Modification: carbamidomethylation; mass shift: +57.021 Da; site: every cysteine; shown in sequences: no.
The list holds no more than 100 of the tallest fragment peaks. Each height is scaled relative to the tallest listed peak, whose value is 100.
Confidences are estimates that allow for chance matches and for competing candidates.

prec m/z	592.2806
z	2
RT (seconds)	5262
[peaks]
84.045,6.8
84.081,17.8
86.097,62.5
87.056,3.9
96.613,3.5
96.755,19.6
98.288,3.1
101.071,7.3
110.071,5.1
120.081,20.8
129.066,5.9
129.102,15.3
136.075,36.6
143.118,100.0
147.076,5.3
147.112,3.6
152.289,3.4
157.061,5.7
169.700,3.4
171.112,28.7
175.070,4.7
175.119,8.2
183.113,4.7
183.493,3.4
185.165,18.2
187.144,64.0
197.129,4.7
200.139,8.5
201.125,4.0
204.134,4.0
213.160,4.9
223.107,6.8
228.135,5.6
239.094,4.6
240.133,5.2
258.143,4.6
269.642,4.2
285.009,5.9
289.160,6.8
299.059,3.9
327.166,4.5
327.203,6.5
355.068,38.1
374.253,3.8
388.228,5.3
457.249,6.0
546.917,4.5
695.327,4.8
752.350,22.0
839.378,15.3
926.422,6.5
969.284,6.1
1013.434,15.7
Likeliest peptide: GISSSGCFVNR
Chance of being right: 0.99
Competing matches: none in contention
Mods: only the fixed ones
Chemical formula: C48H78N16O17S
Monoisotopic mass: 1182.5452 Da
Cleavages seen: 8 of 10
From protein: ADAM10 endopeptidase (TRIADDRAFT_19354, B3RJM6)
Position in protein: 451-461
Order taken from the database: G1-I2, C7-F8
Ions assigned: 86.097 = imm(L/I); 87.056 = imm(N); 120.081 = imm(F); 143.118 = a2; 147.076 = int. SS-CO; 157.061 = int. SS-H2O; 171.112 = b2; 175.070 = int. SS; 175.119 = y1; 240.133 = b3-H2O; 258.143 = b3; 289.160 = y2; 327.166 = b4-H2O; 388.228 = y3; 695.327 = y5; 752.350 = y6; 839.378 = y7; 926.422 = y8; 1013.434 = y9

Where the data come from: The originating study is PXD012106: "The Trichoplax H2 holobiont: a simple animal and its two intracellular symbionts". Sampled organism(s): Trichoplax sp. H2. The sample: material: whole animals. Enzyme: trypsin. MS instrument: Q Exactive | fragmentation: HCD.